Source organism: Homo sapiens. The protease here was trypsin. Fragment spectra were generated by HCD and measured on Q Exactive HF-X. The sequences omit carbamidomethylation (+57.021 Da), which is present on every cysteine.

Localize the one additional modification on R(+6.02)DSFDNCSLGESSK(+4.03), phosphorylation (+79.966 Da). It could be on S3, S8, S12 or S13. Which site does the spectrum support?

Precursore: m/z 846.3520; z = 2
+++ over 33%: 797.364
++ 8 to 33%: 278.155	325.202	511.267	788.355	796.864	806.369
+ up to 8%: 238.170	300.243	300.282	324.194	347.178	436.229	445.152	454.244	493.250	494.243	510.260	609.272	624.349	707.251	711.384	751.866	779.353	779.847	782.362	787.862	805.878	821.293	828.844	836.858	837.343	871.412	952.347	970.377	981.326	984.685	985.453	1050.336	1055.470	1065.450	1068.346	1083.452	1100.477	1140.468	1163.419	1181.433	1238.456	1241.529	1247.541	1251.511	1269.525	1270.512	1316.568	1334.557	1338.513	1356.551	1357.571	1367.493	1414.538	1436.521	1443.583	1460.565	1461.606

So it is S3: R(+6.02)DS(+79.97)FDNCSLGESSK(+4.03). ion(s): b5 at 707.251, y9 at 985.453 and y11 at 1247.541 | fits: S3 | does not fit: S8. Take y3 at 325.202, y5 at 511.267 and y9 at 985.453: this evidence fits S3 and not S12. For y2 at 238.170, y3 at 325.202 and y5 at 511.267, S3 gives a match and placement on S13 gives none.

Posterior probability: 99%
Annotated peaks: y2 at 238.170; y3 at 325.202; y4 at 454.244; y5 at 511.267; y6 at 624.349; y7 at 711.384; y8 at 871.412; y9 at 985.453; y10 at 1100.477; y11 at 1247.541; y12 at 1414.538; b2 at 278.155; b3 at 445.152; b5 at 707.251; b6 at 821.293; b7 at 981.326; b8 at 1068.346; b9 at 1181.433; b10 at 1238.456; b11 at 1367.493; y4-H2O at 436.229; y5-H2O at 493.250; y12-H3PO4 at 1316.568; b3-H3PO4 at 347.178; b4-H3PO4 at 494.243; b5-H3PO4 at 609.272; b8-H3PO4 at 970.377; b8-H2O at 1050.336; b9-H3PO4 at 1083.452; b9-H2O at 1163.419; b10-H3PO4 at 1140.468; b11-H3PO4 at 1269.525; b12-H3PO4 at 1356.551; b12-H2O at 1436.521; b13-H3PO4 at 1443.583; parent-H3PO4^2+ at 797.364; parent-H2O^2+ at 837.343